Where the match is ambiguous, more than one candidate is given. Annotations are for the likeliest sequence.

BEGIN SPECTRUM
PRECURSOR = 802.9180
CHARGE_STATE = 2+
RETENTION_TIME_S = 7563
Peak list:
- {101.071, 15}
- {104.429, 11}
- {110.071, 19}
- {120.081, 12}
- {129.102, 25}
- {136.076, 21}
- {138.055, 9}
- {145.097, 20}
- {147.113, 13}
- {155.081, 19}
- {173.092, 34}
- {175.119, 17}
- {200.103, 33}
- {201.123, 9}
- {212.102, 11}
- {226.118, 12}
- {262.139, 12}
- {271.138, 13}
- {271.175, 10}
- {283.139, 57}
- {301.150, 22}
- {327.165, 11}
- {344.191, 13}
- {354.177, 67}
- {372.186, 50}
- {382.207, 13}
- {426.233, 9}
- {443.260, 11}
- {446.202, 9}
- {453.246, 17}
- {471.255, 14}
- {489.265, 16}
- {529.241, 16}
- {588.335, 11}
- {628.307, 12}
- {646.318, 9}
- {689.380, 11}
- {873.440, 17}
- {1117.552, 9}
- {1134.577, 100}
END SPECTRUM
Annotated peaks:
- 147.113: y1 +K
- 262.139: y2 +D
- 489.265: y4 +NI
- 588.335: y5 +V
- 689.380: y6 +T
- 1134.577: y10
- 173.092: b2 +TA
- 301.150: b4 +AG
- 372.186: b5 +A
- 471.255: b6 +V
- 129.102: y1-H2O
- 1117.552: y10-NH3
- 155.081: b2-H2O
- 226.118: b3-H2O
- 283.139: b4-H2O
- 354.177: b5-H2O
- 453.246: b6-H2O
- 145.097: a2
- 344.191: a5
- 443.260: a6
- 200.103: internal-AAG
- 201.123: internal-TV
- 271.138: internal-AAGA
- 382.207: internal-VPGQ
- 446.202: internal-PGQY
- 646.318: internal-PGQYTV
- 101.071: Imm-Q
- 136.076: Imm-Y
Proposed peptide: TAAGAVPGQYTVNIDK
ID confidence: 99%
Modifications: none; Formula: C70H113N19O24; Calculated mass: 1603.8206 Da; Bonds covered: 9 of 15; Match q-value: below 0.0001; Source protein: Flagellar hook-associated protein 2 (fliD, A0ABR4RHA6); Location: 85-100; Protein's organism: Bordetella bronchiseptica; Residues whose order the peaks leave open: T1-A2, A3-G4, P7-Y10, N13-I14

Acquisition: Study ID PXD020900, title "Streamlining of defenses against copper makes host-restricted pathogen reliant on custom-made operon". Sampled organism(s): Bordetella bronchiseptica. Proteins were proteolysed with trypsin. Analysis was carried out on Q Exactive.